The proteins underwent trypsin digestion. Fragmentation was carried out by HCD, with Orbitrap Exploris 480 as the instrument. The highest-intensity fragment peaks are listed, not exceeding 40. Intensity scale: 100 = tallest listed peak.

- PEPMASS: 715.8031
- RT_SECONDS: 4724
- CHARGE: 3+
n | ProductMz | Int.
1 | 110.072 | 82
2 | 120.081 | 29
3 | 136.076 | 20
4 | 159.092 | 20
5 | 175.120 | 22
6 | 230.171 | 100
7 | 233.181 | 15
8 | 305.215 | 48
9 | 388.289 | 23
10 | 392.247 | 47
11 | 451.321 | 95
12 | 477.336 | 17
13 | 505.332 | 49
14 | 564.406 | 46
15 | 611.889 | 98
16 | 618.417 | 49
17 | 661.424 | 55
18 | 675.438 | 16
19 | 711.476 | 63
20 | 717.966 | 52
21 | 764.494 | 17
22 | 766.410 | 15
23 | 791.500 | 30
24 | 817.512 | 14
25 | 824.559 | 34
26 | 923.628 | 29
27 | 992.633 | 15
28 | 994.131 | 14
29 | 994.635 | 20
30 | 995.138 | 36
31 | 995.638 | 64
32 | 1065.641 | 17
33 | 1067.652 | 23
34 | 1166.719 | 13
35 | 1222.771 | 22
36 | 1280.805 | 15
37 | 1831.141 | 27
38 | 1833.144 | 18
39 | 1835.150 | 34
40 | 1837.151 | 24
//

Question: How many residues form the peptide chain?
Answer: Its length is 11 residues.

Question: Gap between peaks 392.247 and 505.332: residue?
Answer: Between the peaks lies a gap of 113.085, matching leucine or isoleucine (L/I), for which the residue mass is 113.084.

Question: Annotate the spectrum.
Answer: 451.321 y1; 564.406 y2; 711.476 y3; 824.559 y4; 923.628 y5; 764.494 y8++; 392.247 b1; 505.332 b2; 618.417 b3; 675.438 b4; 1222.771 b6; 611.889 b6++; 661.424 b7++; 717.966 b8++; 791.500 b9++; 477.336 a2; 120.081 immonium F; 305.215 cleaved tag

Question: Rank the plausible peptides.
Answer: (tmtpro)-SLLGK(tmtpro)DVLFLK(tmtpro) (99%)

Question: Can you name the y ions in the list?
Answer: y1, y2, y3, y4, y5 and y8.

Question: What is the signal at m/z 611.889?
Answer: The peak at m/z 611.889 belongs to b6++, i.e. the first 6 residues (SLLGKD), charge 2+.

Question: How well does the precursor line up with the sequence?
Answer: Referenced to the computed m/z of 715.7991, the error is +5.6 ppm.